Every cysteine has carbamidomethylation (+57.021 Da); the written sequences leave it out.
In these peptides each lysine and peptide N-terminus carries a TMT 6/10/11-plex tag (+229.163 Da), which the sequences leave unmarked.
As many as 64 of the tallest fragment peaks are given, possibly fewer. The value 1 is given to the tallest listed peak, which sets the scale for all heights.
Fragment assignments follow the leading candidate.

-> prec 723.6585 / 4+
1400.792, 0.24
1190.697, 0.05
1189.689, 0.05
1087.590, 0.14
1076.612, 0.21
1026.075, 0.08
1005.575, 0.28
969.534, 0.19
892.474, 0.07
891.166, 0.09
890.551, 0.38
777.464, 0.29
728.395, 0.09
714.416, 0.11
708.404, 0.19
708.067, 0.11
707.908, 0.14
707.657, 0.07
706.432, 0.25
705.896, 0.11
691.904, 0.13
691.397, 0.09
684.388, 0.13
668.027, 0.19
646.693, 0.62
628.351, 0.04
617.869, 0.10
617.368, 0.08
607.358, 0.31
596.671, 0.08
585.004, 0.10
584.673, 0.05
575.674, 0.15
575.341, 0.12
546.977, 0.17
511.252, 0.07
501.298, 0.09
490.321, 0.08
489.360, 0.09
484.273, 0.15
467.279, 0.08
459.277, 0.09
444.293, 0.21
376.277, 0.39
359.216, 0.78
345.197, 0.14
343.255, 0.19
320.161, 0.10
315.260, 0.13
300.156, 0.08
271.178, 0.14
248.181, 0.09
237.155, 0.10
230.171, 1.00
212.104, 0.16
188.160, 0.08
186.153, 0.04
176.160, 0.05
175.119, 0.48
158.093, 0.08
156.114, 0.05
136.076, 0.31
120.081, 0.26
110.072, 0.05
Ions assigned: y1 175.119, y4 444.293, y5 607.358, y6 706.432, y7 777.464, y8 890.551, y9 1005.575, y10 1076.612, y11 1189.689, y13 1400.792, b1 345.197, b2 501.298, b14^3 668.027, y1-17 158.093, y2-17 271.178, b2-17 484.273, b4-17 728.395, p-64^4 707.657, int LAD 300.156, int VYG 320.161, int PNLAD 511.252, imm F 120.081, imm Y 136.076, tag ion 230.171, p-64^4 iso1 707.908, y11 iso1 1190.697
Rank 1: DRPFM[+15.9949]GGQKPNLADLAVYGVLR (secure)
Modified residues: oxidation on M5
Molecular formula: C124[13C]8H213N33[15N]2O35S
Precursor error: +5.4 ppm
Matched intensity: 51%
Bonds covered: 12 of 21
Organism: Mus musculus
Precursor neutral mass: 2890.605 Da

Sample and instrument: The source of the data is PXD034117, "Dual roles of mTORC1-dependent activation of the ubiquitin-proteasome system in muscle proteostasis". Sample source (organism): Mus musculus. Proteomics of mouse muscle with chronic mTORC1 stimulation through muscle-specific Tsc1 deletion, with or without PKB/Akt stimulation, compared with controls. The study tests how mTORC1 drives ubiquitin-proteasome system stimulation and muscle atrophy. Conditions of this sample: material: skeletal muscle. Enzyme: trypsin. Data were collected on Q Exactive HF.